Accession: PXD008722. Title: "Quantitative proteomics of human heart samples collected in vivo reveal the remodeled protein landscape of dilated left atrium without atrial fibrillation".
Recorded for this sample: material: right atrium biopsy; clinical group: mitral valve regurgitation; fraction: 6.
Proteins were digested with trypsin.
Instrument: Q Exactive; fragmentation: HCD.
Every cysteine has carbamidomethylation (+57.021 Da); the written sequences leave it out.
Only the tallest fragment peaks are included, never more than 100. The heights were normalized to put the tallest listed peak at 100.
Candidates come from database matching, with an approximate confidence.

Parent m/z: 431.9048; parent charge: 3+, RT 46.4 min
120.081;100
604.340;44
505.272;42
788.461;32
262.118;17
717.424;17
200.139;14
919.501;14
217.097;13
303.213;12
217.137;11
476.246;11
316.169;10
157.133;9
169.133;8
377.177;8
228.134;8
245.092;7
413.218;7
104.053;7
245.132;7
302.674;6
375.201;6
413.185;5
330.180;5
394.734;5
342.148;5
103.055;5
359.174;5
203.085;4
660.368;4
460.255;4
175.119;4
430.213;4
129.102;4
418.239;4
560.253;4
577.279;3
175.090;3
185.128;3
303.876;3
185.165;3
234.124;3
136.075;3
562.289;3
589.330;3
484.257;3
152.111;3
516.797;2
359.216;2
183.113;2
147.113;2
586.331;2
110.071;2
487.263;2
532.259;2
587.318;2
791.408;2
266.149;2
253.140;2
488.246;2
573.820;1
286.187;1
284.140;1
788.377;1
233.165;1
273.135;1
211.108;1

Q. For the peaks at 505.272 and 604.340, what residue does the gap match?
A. The distance between the peaks is 99.068, which fits the residue mass of valine (V), 99.068.

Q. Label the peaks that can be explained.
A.
104.053,Imm-M
120.081,Imm-F
129.102,y1-H2O
147.113,y1
152.111,y2++
157.133,internal-AI-CO
175.090,internal-MA-CO
185.128,internal-AI
200.139,internal-NL-CO
203.085,internal-MA
217.137,internal-LM-CO
228.134,internal-NL
234.124,a2
245.092,b2-NH3
245.132,internal-LM
253.140,y4++
262.118,b2
286.187,y2-NH3
302.674,y5++
303.213,y2
316.169,internal-LMA
359.174,internal-NLM
359.216,y6++
375.201,b3
394.734,y7++
418.239,y3
430.213,internal-NLMA
460.255,y8++
487.263,y4-H2O
488.246,y4-NH3
505.272,y4
516.797,y9++
560.253,b5-NH3
573.820,y10++
577.279,b5
586.331,y5-H2O
587.318,y5-NH3
604.340,y5
717.424,y6
788.461,y7
919.501,y8

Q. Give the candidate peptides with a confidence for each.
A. FNLMAIVSDRK
Probability: 99%

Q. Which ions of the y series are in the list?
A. y1, y2, y3, y4, y5, y6, y7, y8, y9 and y10.

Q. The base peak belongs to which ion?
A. m/z 120.081 is Imm-F: the immonium ion of phenylalanine.

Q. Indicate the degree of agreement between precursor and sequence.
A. The m/z should be 431.9043 in theory, so the error is +1.1 ppm.